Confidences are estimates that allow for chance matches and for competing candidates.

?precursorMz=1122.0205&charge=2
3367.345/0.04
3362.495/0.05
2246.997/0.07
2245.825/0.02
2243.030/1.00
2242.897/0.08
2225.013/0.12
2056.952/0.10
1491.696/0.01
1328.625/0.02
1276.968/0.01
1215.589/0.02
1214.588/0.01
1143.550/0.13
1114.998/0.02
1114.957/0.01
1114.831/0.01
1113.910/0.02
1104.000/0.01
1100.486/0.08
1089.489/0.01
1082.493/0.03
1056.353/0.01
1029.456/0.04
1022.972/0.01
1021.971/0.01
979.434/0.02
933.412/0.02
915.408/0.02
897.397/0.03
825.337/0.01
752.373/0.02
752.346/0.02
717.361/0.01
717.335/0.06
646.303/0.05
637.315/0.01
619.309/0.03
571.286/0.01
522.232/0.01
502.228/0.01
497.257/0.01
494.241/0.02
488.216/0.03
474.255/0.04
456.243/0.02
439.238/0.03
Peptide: SVVTSYDYNAPLSEAGDPTEK
Confidence: secure
Competing matches: none in contention
Chemical formula: C97H147N23O38
Precursor error: -0.6 ppm
Intensity explained: 67%
Bonds covered: 10 of 20
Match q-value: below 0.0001
Precursor neutral mass: 2242.026 Da
Fragment matches:
646.303  y(6)
717.335  y(7)
933.412  y(9)
1143.550  y(11)
1214.588  y(12)
1328.625  y(13)
1491.696  y(14)
979.434  y(18)++
474.255  b(5)
637.315  b(6)
752.346  b(7)
915.408  b(8)
1029.456  b(9)
1100.486  b(10)
456.243  b(5)-H2O
619.309  b(6)-H2O
897.397  b(8)-H2O
2243.030  precursor
1215.589  y(12) isotope

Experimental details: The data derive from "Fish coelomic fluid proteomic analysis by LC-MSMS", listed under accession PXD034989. The peptides result from digestion with trypsin. Note that the instrument was timsTOF Pro.